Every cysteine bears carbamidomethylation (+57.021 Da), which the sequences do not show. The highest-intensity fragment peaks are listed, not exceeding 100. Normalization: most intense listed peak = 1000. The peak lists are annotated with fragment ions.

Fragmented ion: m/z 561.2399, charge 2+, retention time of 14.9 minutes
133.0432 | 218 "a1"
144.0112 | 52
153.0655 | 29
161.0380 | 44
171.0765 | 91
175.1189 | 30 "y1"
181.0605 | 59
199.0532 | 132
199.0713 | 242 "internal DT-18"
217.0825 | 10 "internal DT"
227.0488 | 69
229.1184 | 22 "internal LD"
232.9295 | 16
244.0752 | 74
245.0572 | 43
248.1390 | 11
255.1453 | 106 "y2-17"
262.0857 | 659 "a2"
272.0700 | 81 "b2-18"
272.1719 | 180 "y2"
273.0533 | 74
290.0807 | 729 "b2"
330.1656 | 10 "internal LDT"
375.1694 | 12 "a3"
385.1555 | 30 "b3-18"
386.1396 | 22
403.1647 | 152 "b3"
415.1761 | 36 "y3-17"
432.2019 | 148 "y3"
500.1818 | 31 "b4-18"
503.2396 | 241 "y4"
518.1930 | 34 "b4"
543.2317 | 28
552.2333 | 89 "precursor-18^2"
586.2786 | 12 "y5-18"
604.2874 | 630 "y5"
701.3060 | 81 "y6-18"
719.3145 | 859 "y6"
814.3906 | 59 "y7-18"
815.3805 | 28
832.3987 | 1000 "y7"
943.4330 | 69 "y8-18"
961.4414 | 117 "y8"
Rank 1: CELDTACPR
Probability: 0.99
Could also be: none in contention
Formula: C43H72N14O17S2
Theoretical neutral mass: 1120.4641 Da
Share of listed intensity explained: 88%
Backbone bonds with an ion: 8 of 8
Order not fixed by the main ion series: none

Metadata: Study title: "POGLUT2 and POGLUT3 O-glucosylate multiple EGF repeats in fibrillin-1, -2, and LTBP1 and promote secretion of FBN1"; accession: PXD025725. The biological source of the sample is Homo sapiens. Recorded for this sample: strain: HEK293T; material: recombinant protein purified from conditioned medium; genotype: wild type; protein: FBN2 N-terminal fragment. The protein sample was treated with trypsin for digestion. Fragment spectra were generated by HCD and measured on Q Exactive.